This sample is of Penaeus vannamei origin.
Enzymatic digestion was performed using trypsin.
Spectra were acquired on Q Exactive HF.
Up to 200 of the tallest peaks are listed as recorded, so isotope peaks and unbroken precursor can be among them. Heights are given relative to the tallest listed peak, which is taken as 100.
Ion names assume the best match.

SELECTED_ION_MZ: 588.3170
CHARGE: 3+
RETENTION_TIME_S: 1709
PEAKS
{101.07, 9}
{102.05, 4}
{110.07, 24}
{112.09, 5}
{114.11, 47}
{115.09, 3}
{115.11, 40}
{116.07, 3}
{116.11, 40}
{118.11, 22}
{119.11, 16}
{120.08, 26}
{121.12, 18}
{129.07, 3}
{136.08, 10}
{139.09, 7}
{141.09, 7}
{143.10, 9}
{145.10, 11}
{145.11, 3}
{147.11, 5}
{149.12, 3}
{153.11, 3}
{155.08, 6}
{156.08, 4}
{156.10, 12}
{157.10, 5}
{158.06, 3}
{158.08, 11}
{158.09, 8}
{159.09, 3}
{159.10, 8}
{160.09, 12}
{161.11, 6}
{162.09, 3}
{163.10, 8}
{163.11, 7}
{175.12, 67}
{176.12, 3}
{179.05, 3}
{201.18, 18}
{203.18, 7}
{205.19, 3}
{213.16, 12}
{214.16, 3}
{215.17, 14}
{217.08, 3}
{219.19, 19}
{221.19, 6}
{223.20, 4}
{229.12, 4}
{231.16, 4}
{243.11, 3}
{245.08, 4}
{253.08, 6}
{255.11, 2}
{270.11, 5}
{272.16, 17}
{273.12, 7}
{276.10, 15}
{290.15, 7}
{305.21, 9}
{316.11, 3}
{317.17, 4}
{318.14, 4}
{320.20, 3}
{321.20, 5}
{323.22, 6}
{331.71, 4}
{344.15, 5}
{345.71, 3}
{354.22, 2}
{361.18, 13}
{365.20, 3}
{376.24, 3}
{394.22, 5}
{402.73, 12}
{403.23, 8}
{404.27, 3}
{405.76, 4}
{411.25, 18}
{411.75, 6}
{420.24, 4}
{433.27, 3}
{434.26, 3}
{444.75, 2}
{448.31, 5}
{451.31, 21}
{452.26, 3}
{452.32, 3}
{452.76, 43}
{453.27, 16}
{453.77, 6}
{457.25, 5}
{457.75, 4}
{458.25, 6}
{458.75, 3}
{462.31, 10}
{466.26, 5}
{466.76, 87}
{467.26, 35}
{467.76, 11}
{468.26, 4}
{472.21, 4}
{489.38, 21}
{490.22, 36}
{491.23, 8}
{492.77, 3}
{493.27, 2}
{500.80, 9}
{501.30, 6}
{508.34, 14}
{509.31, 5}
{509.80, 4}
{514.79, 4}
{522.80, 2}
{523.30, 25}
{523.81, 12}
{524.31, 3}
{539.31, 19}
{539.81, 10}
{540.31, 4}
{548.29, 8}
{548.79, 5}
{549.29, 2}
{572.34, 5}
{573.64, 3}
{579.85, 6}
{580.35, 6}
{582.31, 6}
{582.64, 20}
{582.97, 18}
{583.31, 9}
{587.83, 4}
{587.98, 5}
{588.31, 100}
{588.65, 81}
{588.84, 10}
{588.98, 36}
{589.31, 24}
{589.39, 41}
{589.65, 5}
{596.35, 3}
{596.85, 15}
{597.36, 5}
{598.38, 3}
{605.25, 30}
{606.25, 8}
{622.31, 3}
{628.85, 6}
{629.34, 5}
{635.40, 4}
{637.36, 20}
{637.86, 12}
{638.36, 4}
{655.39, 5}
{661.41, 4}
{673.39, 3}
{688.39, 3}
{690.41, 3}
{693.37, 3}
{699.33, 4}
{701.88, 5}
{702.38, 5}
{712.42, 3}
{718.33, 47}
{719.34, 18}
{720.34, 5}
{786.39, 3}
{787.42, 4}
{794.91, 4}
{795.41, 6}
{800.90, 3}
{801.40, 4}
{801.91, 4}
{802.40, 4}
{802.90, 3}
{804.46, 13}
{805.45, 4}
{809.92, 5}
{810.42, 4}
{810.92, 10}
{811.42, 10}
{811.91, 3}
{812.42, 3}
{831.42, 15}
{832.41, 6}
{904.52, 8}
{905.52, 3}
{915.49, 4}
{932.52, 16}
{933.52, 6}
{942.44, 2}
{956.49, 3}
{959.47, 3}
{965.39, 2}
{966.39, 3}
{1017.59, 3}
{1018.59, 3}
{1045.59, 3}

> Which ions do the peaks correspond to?
175.12 = y1+ +R; 290.15 = y2+ +D; 361.18 = y3+ +A; 490.22 = y4+ +E; 605.25 = y5+ +D; 718.33 = y6+ +L; 831.42 = y7+ +I; 959.47 = y8+ +Q; 231.16 = b1++ +(itraq8)-R; 345.71 = b4++ +GAT; 804.46 = b5+ +N; 402.73 = b5++; 932.52 = b6+ +Q; 466.76 = b6++; 523.30 = b7++ +I; 579.85 = b8++ +L; 637.36 = b9++ +D; 701.88 = b10++ +E; 794.91 = b12++ +AD; 158.09 = y1-NH3+; 273.12 = y2-NH3+; 344.15 = y3-NH3+; 472.21 = y4-H2O+; 572.34 = b3-NH3+; 673.39 = b4-NH3+; 394.22 = b5-NH3++; 915.49 = b6-NH3+; 458.25 = b6-NH3++; 514.79 = b7-NH3++; 628.85 = b9-NH3++; 693.37 = b10-NH3++; 904.52 = a6+; 582.31 = p-H2O+++; 582.64 = p-NH3+++; 588.31 = p+++; 129.07 = int(GA); 217.08 = int(DE-CO); 229.12 = int(LD); 243.11 = int(NQ); 245.08 = int(DE); 316.11 = int(DEA); 101.07 = imm(Q); 102.05 = imm(E); 112.09 = imm(R-NH3); 305.21 = intact tag; 114.11 = reporter ion; 115.11 = reporter ion; 116.11 = reporter ion; 118.11 = reporter ion; 119.11 = reporter ion; 121.12 = reporter ion; 176.12 = y1+ 13C; 403.23 = b5++ 13C; 458.75 = b6-NH3++ 13C; 467.26 = b6++ 13C; 467.76 = b6++ 13C2; 468.26 = b6++ 13C3; 491.23 = y4+ 13C; 523.81 = b7++ 13C; 524.31 = b7++ 13C2; 580.35 = b8++ 13C; 582.97 = p-NH3+++ 13C; 583.31 = p-NH3+++ 13C2; 588.65 = p+++ 13C; 588.98 = p+++ 13C2; 606.25 = y5+ 13C; 637.86 = b9++ 13C; 638.36 = b9++ 13C2; 702.38 = b10++ 13C; 719.34 = y6+ 13C; 720.34 = y6+ 13C2; 795.41 = b12++ 13C; 832.41 = y7+ 13C; 905.52 = a6+ 13C; 933.52 = b6+ 13C

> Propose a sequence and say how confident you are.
{"(itraq8)-RGATNQILDEADR": 0.99}

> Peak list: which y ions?
y1, y2, y3, y4, y5, y6, y7 and y8.